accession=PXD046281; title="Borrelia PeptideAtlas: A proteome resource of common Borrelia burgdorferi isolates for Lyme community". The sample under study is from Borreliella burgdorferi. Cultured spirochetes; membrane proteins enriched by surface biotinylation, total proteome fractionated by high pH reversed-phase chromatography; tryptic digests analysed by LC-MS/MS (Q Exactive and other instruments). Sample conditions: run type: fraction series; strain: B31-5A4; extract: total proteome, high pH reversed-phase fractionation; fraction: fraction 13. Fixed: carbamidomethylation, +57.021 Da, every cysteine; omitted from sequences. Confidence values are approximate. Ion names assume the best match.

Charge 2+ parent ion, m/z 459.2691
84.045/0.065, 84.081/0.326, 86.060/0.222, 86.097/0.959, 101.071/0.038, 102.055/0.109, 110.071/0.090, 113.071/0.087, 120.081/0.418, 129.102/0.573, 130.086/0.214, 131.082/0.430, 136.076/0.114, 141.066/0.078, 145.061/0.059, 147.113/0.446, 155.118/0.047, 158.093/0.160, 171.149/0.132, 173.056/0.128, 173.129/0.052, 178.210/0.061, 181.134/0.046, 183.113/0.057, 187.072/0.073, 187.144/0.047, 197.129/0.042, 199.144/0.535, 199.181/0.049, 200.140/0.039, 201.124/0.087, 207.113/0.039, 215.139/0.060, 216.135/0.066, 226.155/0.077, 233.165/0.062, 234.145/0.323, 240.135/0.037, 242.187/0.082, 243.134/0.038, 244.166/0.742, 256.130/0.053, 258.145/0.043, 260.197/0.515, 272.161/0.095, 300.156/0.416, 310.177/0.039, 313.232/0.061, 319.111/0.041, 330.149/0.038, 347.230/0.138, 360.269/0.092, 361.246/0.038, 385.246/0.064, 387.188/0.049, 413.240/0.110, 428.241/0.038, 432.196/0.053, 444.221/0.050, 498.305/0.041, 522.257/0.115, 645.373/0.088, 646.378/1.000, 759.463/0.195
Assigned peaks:
- 147.11: y1 +K
- 260.20: y2 +L
- 347.23: y3 +S
- 646.38: y6 +AN(+0.98)L
- 272.16: b2 +(+42.01)-TK
- 129.10: y1-H2O
- 130.09: y1-NH3
- 242.19: y2-H2O
- 244.17: a2
- 300.16: internal-AN(+0.98)L
- 387.19: internal-AN(+0.98)LS
- 84.08: immonium K-NH3
- 86.10: immonium L/I
Proposed peptides:
* (+42.01)-TKAN(+0.98)LSLK	0.98
Molecular formula: C40H72N10O14 | Calculated monoisotopic mass: 916.5229 Da | Matched intensity: 52%